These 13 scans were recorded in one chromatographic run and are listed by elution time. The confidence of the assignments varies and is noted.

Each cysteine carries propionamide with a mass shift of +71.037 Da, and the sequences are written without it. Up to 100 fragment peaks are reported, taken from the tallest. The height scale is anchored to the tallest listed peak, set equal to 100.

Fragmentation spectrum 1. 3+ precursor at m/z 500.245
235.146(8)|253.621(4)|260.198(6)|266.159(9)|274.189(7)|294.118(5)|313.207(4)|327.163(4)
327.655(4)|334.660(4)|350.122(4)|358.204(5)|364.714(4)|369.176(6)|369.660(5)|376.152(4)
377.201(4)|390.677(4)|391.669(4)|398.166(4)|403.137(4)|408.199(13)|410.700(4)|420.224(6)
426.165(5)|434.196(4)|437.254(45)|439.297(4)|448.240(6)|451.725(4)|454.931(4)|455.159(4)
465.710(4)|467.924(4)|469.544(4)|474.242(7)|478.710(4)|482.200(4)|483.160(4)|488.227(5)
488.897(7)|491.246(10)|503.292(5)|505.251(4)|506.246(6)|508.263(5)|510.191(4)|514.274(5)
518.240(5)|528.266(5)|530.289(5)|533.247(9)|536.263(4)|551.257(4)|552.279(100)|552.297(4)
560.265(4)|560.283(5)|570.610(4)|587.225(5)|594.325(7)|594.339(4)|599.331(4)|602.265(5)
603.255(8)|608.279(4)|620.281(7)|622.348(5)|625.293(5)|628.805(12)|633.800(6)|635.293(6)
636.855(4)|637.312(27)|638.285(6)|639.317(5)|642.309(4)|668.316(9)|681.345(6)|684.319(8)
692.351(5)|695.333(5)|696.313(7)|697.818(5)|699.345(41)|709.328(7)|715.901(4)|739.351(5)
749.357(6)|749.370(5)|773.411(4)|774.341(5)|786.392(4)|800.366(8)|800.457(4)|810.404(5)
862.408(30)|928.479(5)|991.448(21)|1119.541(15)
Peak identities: 266.159 is internal HK; 274.189 is y2; 420.224 is y3-NH3; 426.165 is internal YFD; 437.254 is y3; 465.710 is b7-NH3²⁺; 491.246 is b4-NH3; 508.263 is b4; 552.279 is y4; 560.283 is y8²⁺; 620.281 is b5-NH3; 628.805 is y9²⁺; 637.312 is b5; 681.345 is y5-H2O; 684.319 is y10-NH3²⁺; 699.345 is y5; 800.366 is b6; 862.408 is y6; 991.448 is y7; 1119.541 is y8
Best match: NQHKEYFDYVR
Confidence: 0.99

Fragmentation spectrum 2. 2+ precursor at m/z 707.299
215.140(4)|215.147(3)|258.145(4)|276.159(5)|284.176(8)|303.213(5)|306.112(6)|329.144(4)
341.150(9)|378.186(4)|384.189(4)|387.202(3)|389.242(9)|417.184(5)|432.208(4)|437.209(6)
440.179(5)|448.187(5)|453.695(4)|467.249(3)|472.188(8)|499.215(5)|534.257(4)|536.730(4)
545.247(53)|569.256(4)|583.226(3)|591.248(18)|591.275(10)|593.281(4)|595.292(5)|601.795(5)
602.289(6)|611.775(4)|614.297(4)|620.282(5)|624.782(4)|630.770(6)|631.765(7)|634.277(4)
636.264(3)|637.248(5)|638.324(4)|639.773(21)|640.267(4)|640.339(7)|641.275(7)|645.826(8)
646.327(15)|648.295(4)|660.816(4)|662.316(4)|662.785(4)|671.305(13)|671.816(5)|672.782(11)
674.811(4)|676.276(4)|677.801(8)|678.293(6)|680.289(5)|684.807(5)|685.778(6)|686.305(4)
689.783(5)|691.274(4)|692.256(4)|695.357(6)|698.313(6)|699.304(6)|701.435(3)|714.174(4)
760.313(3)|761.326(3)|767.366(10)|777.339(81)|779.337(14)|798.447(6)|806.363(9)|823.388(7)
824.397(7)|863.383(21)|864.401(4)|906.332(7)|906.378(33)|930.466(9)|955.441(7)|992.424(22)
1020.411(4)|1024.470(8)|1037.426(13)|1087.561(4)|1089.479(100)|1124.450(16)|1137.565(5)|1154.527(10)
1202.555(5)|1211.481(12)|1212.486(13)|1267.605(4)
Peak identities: 453.695 is y7²⁺; 637.248 is b6; 680.289 is y5; 760.313 is y6-NH3; 777.339 is y6; 906.378 is y7; 1037.426 is y8; 1124.450 is y9; 1211.481 is y10; 1212.486 is y10 M+1
Best match: TTSSMEPNEMMR
Confidence: 0.99

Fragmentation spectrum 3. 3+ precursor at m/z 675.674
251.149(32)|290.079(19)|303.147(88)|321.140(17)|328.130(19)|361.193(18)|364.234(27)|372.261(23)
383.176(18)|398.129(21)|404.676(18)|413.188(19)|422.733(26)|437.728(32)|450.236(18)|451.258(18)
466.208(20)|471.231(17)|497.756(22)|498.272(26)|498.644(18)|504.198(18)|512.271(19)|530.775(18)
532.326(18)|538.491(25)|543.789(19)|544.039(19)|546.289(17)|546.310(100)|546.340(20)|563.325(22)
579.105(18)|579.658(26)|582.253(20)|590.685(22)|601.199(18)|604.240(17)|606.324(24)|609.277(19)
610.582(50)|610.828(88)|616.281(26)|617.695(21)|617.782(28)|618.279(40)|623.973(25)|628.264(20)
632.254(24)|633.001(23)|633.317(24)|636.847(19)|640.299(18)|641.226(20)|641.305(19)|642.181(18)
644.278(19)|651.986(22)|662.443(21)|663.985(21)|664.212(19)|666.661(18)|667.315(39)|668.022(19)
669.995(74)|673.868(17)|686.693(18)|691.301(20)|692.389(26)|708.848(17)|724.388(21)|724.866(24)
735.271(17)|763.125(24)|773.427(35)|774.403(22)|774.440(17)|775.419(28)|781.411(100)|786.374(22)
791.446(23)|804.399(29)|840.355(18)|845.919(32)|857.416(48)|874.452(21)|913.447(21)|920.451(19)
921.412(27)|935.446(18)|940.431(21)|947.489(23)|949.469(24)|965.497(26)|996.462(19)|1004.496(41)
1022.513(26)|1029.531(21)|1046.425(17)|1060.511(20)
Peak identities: 364.234 is internal HIL; 372.261 is y3; 437.728 is y7²⁺; 546.310 is y4; 563.325 is b5; 609.277 is y10-NH3²⁺; 617.782 is y10²⁺; 618.279 is y10²⁺ M+1; 669.995 is p-NH3³⁺; 773.427 is b7-H2O; 791.446 is b7; 857.416 is y7-NH3; 874.452 is y7; 913.447 is y15²⁺; 947.489 is b8-H2O; 965.497 is b8; 1004.496 is b9-H2O; 1022.513 is b9; 1060.511 is y9
Best match: QAHILLDCGEDNVCKPK
Confidence: 0.98

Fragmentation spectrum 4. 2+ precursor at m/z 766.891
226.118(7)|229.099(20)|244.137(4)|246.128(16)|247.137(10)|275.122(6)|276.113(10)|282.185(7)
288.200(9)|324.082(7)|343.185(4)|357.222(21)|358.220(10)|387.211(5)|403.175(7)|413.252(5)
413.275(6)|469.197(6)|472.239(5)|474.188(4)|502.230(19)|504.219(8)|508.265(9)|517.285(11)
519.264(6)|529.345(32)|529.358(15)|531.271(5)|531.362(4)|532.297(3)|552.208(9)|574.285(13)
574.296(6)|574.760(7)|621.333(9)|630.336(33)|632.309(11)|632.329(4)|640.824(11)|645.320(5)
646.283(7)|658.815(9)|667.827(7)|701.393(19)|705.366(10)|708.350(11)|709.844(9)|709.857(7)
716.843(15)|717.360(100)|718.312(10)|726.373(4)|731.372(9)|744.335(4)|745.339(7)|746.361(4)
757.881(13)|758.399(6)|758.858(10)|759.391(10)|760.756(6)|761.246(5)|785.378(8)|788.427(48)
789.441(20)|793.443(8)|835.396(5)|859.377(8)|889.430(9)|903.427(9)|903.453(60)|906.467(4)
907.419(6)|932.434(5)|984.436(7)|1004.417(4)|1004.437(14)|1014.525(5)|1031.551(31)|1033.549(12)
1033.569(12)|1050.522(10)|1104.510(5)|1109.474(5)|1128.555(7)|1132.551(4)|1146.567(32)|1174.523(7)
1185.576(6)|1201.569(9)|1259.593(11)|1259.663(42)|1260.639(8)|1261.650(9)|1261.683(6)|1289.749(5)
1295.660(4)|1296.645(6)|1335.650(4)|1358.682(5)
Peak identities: 246.128 is a2; 288.200 is y2; 387.211 is b3; 413.252 is y4-NH3; 472.239 is internal IDKD; 502.230 is b4; 529.345 is y5; 621.333 is y12-H2O²⁺; 630.336 is b5; 701.393 is y7; 708.350 is y13-H2O²⁺; 717.360 is y13²⁺; 757.881 is p-H2O²⁺; 788.427 is y8; 903.453 is y9; 1004.437 is b9; 1014.525 is y10-NH3; 1031.551 is y10; 1128.555 is y11-H2O; 1146.567 is y11; 1174.523 is b11; 1259.663 is y12; 1358.682 is b13
Best match: VCIDKDSGDVAALR
Confidence: 0.99

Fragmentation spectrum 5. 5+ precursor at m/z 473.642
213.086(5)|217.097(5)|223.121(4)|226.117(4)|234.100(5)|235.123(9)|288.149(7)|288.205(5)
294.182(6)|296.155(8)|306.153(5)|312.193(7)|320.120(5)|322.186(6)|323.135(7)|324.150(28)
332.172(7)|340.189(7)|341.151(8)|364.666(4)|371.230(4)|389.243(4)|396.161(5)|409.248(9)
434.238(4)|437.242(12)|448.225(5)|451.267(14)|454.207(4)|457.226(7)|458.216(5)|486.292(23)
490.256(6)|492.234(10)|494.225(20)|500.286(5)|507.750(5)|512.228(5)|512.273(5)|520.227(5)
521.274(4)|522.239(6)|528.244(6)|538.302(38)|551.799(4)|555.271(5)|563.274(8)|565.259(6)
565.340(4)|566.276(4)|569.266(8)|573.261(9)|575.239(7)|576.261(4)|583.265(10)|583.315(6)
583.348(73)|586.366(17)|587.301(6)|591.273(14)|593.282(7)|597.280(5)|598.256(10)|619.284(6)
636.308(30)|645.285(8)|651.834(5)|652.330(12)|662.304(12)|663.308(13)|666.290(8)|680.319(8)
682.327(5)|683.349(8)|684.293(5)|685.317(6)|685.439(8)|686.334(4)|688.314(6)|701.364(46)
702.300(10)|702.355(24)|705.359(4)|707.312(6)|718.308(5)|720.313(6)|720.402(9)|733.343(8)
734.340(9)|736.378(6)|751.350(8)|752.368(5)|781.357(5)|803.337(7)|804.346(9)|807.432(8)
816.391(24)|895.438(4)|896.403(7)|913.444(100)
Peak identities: 288.149 is b3-H2O; 294.182 is internal PLT-H2O; 306.153 is b3; 312.193 is internal PLT; 332.172 is internal HPP; 371.230 is y3-H2O; 389.243 is y3; 437.242 is internal PPEI; 486.292 is y4; 492.234 is b4; 512.228 is internal HWTS; 512.273 is internal PLTEA; 565.340 is y5-H2O; 583.348 is y5; 587.301 is y11²⁺; 593.282 is b5; 651.834 is y12²⁺; 662.304 is b6-H2O; 680.319 is b6; 702.355 is y13²⁺; 720.402 is y6; 733.343 is b7-H2O; 751.350 is b7; 807.432 is y7
Best match: APHWTSAPLTEASAHSHPPEIK
Confidence: 0.99
Probably co-isolated: FDDKPDYSYLR/3 at m/z 473.56, with 288.205 is y2; 451.267 is y3; 701.364 is y5; 718.308 is b6; 816.391 is y6; 913.444 is y7

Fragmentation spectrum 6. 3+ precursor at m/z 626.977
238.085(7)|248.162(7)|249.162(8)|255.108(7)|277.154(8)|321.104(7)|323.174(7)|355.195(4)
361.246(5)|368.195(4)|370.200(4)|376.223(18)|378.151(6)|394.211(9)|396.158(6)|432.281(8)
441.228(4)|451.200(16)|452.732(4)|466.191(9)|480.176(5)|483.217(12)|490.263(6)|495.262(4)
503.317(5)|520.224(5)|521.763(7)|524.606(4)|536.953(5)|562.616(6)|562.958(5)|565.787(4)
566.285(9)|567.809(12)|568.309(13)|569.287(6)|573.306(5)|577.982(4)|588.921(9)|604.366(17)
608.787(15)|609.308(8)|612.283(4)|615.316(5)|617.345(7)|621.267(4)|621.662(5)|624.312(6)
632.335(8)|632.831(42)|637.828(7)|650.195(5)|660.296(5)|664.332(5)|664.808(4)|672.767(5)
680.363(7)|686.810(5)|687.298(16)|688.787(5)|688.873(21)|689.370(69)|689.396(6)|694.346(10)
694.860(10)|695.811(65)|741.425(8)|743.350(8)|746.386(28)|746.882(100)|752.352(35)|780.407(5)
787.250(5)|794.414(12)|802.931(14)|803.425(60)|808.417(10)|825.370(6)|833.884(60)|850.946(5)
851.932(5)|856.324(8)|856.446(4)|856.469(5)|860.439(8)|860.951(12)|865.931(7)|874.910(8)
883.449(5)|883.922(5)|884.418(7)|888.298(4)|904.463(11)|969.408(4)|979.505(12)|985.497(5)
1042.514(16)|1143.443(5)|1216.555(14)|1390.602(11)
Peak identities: 248.162 is y2; 361.246 is y3; 376.223 is b3; 432.281 is y4; 451.200 is internal YIC; 503.317 is y5; 521.763 is y10²⁺; 604.366 is y6; 608.787 is y11²⁺; 686.810 is y12-H2O²⁺; 687.298 is y12-NH3²⁺; 695.811 is y12²⁺; 741.425 is y7; 743.350 is y13-H2O²⁺; 752.352 is y13²⁺; 825.370 is y14-NH3²⁺; 833.884 is y14²⁺; 856.446 is y8; 874.910 is y15-NH3²⁺; 985.497 is y9; 1042.514 is y10; 1216.555 is y11; 1390.602 is y12
Best match: IVYICCGEDHTAALTK
Confidence: 0.99

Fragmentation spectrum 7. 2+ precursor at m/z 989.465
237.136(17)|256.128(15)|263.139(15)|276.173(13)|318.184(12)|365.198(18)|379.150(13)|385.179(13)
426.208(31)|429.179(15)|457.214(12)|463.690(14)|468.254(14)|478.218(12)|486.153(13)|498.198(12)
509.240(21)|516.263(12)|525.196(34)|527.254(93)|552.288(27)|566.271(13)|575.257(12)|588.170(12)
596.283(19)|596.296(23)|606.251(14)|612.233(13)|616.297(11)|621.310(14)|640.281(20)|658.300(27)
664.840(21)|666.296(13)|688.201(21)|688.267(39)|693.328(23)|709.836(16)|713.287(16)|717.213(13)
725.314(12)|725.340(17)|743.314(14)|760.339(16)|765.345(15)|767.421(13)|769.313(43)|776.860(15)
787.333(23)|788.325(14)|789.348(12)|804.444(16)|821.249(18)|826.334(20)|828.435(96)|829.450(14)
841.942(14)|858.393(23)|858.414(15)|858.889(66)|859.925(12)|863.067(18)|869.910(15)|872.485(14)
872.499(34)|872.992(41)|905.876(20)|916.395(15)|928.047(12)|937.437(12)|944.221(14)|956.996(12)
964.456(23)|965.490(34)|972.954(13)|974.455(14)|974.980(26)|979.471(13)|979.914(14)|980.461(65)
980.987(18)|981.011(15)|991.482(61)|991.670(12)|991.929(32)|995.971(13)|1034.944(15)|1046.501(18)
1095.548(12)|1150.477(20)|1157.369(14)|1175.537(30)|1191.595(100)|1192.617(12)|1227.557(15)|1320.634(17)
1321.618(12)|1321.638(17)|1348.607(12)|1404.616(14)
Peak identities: 263.139 is b2; 426.208 is b3; 509.240 is b4-H2O; 527.254 is b4; 596.296 is y10²⁺; 640.281 is b5-H2O; 658.300 is b5; 769.313 is b6-H2O; 776.860 is y13²⁺; 787.333 is b6; 828.435 is y7; 858.393 is y14²⁺; 916.395 is b15²⁺; 965.490 is y8; 980.461 is p-H2O²⁺; 1150.477 is b9; 1191.595 is y10; 1320.634 is y11; 1321.638 is y11 M+1
Best match: VYYTMEPEHPVGNWQK
Confidence: 0.99

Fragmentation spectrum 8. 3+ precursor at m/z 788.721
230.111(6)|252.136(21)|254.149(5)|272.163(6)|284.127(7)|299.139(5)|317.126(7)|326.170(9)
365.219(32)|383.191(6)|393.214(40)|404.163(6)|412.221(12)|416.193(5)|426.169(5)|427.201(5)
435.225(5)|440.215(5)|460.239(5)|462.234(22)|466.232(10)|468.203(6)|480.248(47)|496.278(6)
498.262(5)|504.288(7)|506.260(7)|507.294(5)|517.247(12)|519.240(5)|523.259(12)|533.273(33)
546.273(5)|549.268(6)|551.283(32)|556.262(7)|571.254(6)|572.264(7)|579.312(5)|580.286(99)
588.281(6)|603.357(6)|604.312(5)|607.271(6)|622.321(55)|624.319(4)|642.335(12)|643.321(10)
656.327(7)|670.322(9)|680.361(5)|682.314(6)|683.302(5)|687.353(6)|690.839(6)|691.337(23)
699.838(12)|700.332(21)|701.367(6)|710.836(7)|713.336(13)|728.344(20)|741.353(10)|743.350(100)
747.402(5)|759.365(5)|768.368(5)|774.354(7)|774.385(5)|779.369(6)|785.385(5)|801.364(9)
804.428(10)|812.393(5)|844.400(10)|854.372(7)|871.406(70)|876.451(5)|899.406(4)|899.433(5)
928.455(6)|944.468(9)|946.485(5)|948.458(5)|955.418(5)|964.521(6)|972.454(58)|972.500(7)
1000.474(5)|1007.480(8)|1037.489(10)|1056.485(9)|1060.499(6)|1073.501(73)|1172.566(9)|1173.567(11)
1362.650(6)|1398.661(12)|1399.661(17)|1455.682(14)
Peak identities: 252.136 is a3; 254.149 is internal ALS-H2O; 272.163 is internal ALS; 317.126 is internal AAC; 326.170 is internal PEV; 365.219 is a4; 383.191 is internal GPEV; 393.214 is b4; 404.163 is internal SAAC; 416.193 is internal ACLG; 462.234 is b5-H2O; 466.232 is y3; 480.248 is b5; 523.259 is y4; 533.273 is b6-H2O; 551.283 is b6; 580.286 is y5; 604.312 is b7-H2O; 622.321 is b7; 656.327 is internal PEVTTQ; 690.839 is y12-H2O²⁺; 699.838 is y12²⁺; 728.344 is y13²⁺; 743.350 is y6; 854.372 is y7-NH3; 871.406 is y7; 948.458 is b10-H2O; 955.418 is y8-NH3; 972.454 is y8; 1056.485 is y9-NH3; 1073.501 is y9; 1172.566 is y10; 1173.567 is y10 M+1; 1398.661 is y12; 1399.661 is y12 M+1; 1455.682 is y13
Best match: (-17.03)-QPALSAACLGPEVTTQYGGQYR
Confidence: 0.99

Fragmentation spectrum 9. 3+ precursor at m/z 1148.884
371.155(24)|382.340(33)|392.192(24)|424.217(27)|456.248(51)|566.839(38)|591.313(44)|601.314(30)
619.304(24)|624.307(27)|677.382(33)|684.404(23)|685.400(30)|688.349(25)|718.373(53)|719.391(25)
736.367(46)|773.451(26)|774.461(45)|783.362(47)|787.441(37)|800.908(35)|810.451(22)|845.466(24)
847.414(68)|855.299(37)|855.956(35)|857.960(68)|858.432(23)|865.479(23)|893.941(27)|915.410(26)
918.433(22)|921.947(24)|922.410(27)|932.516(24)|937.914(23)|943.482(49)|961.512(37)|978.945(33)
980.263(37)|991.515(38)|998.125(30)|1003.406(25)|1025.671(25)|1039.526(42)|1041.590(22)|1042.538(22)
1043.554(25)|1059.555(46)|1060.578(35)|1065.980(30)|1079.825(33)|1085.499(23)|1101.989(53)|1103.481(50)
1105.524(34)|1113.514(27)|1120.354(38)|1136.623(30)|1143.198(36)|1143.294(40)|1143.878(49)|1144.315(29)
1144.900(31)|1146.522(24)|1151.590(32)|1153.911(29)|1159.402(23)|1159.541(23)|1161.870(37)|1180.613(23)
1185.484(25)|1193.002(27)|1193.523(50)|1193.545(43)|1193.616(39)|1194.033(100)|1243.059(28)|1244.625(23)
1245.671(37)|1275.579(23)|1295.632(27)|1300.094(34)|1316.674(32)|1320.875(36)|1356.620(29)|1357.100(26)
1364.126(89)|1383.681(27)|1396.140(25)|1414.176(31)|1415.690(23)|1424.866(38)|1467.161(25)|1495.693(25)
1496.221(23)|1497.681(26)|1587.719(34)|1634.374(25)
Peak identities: 591.313 is a5; 619.304 is b5; 718.373 is b6; 783.362 is y13²⁺; 847.414 is b7; 1042.538 is b9-NH3; 1059.555 is b9; 1113.514 is b19-NH3²⁺; 1143.198 is p-NH3³⁺; 1193.523 is y20²⁺; 1194.033 is y20²⁺ M+1; 1243.059 is y21²⁺; 1364.126 is y23²⁺
Best match: LVNEYVELVNAACNFEPHESFFSLFSDPR
Confidence: 0.90

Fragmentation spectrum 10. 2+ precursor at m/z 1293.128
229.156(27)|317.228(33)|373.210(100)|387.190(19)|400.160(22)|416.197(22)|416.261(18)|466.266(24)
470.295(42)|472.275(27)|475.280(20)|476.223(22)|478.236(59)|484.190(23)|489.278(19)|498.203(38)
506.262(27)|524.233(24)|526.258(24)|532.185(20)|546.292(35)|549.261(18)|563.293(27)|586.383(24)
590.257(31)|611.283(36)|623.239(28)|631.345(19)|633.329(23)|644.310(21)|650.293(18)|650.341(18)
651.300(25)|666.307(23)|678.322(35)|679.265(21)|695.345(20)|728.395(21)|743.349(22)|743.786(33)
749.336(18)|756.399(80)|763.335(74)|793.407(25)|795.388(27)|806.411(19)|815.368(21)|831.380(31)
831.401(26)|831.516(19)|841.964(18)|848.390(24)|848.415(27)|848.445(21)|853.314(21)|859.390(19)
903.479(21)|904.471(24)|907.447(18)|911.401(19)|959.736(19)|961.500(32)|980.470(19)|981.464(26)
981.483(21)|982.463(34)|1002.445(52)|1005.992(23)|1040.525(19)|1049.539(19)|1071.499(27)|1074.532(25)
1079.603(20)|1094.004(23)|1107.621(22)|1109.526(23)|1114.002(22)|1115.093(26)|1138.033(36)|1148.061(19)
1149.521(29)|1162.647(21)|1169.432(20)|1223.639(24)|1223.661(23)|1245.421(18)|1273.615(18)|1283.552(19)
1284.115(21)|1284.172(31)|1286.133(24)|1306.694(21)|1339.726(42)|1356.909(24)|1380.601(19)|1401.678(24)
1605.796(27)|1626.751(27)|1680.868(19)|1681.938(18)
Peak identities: 478.236 is y4; 763.335 is b7; 981.464 is y9; 1040.525 is y19²⁺; 1284.115 is p-H2O²⁺; 1306.694 is y12; 1605.796 is y15-NH3
Best match: GVSDFAWSLSNDILVSTSLDATMR
Confidence: 0.60
Other contenders: none of these (confidence 0.40)

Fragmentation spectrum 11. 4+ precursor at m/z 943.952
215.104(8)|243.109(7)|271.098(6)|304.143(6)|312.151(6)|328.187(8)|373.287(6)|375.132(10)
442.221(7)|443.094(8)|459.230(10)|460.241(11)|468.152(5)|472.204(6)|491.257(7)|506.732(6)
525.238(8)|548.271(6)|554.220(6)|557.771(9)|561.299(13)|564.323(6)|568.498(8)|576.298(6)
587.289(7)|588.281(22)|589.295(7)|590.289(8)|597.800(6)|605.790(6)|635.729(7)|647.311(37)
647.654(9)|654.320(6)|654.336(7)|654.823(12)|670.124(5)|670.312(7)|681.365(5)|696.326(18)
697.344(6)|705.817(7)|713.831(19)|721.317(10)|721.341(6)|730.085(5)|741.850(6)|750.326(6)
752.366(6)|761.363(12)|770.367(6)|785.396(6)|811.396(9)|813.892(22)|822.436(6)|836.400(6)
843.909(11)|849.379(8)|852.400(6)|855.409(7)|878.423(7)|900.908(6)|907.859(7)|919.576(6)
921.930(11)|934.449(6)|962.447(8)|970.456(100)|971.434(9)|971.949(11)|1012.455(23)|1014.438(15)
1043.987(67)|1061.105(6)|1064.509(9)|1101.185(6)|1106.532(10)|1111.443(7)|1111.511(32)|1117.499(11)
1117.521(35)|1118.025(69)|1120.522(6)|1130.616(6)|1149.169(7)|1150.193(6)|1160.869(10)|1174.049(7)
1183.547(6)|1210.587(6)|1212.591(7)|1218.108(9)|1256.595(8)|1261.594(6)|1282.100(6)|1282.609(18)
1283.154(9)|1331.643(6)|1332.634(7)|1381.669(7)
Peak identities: 215.104 is b2; 328.187 is b3; 375.132 is internal MQD; 459.230 is b4; 525.238 is internal DFYV; 587.289 is b5; 647.311 is y17³⁺; 696.326 is y18³⁺; 785.396 is y13²⁺; 813.892 is y14²⁺; 849.379 is b7; 878.423 is y15²⁺; 921.930 is y16²⁺; 970.456 is y17²⁺; 1012.455 is b8; 1043.987 is y18²⁺; 1111.511 is b9; 1117.521 is y19²⁺; 1118.025 is y19²⁺ M+1; 1174.049 is y20²⁺; 1210.587 is b10; 1282.100 is y22²⁺; 1331.643 is y23²⁺
Best match: DVLMQDFYVVESIFFPSEGSNLTPAHHFQDFR
Confidence: 0.99

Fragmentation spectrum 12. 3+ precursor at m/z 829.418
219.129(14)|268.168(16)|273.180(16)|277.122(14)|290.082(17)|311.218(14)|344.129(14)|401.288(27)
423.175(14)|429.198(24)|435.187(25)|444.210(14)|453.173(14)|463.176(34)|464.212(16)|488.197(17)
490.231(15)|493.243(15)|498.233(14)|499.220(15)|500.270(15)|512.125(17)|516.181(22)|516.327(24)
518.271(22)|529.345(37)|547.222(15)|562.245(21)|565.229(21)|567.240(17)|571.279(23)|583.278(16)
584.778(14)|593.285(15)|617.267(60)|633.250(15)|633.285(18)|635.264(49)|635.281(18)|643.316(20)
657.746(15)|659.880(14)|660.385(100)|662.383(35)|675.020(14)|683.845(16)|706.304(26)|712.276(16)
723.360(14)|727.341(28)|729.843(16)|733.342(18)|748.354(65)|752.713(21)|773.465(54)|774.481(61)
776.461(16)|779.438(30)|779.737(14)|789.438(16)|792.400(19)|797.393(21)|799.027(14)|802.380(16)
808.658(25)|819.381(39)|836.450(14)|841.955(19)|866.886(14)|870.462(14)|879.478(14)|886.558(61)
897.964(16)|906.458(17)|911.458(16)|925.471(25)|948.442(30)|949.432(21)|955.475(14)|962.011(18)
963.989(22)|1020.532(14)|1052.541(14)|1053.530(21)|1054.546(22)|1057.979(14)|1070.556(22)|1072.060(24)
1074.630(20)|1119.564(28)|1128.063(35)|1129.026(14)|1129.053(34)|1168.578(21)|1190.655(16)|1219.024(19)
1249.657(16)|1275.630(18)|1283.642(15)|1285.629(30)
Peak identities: 518.271 is y8-H2O²⁺; 683.845 is y11-H2O²⁺; 727.341 is b7; 925.471 is y7; 1053.530 is y8; 1283.642 is y10
Best match: GICVADPFEVTVMQDFFIDLR
Confidence: 0.60
Other contenders: none of these (confidence 0.40)
Probably co-isolated: TAFDEAIAELDTLNEDSYKDSTLIMQLLR/4 at m/z 829.67, with 401.288 is y3; 435.187 is b4; 529.345 is y4; 635.264 is b6; 660.385 is y5; 748.354 is b7; 773.465 is y6; 886.558 is y7; 1074.630 is y9

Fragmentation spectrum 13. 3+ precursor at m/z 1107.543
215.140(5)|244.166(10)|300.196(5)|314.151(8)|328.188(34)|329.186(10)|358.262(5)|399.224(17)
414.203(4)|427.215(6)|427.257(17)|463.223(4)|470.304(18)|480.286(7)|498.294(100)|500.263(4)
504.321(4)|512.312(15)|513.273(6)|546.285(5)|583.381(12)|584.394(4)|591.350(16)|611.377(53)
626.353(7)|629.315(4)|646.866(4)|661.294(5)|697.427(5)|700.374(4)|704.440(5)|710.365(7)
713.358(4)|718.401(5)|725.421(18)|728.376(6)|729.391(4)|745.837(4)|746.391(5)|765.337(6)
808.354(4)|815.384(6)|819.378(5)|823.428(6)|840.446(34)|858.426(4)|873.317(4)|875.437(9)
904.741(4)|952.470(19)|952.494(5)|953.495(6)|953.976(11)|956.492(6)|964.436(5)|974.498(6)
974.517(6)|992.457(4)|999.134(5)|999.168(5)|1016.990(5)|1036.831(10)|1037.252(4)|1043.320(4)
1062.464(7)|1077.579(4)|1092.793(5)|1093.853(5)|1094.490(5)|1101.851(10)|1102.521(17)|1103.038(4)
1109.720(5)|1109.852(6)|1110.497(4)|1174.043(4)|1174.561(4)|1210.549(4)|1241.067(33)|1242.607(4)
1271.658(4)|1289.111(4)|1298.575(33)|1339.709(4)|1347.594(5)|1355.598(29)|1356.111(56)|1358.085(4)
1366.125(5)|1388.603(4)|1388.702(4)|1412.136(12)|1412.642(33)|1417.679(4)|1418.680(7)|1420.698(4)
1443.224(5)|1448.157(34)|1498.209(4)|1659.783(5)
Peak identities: 215.140 is b2; 244.166 is y2; 427.215 is b4-H2O; 504.321 is y4; 546.285 is b5; 591.350 is y5; 629.315 is b6-H2O; 704.440 is y6; 713.358 is y12²⁺; 718.401 is a7; 728.376 is b7-H2O; 746.391 is b7; 875.437 is b8; 952.470 is y16²⁺; 956.492 is b9-H2O; 974.498 is b9; 1016.990 is y17²⁺; 1101.851 is p-NH3³⁺; 1174.043 is y19²⁺; 1174.561 is y10-NH3; 1417.679 is b12; 1659.783 is y14
Best match: TITETTVEVQWEPFSFSFDGWEISFIPK
Confidence: 0.90

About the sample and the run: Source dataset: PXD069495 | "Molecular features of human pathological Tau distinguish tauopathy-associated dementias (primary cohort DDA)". Biological source: Homo sapiens. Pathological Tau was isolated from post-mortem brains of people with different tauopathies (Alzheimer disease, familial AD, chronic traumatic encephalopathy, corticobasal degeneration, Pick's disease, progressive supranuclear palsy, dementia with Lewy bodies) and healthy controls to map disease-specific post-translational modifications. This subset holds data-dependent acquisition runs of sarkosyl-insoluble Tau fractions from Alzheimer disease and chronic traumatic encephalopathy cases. Sample details: material: cerebral cortex; clinical group: Alzheimer disease; extract: sarkosyl-insoluble fraction. Protease used: trypsin. The mass spectrometer was timsTOF Pro.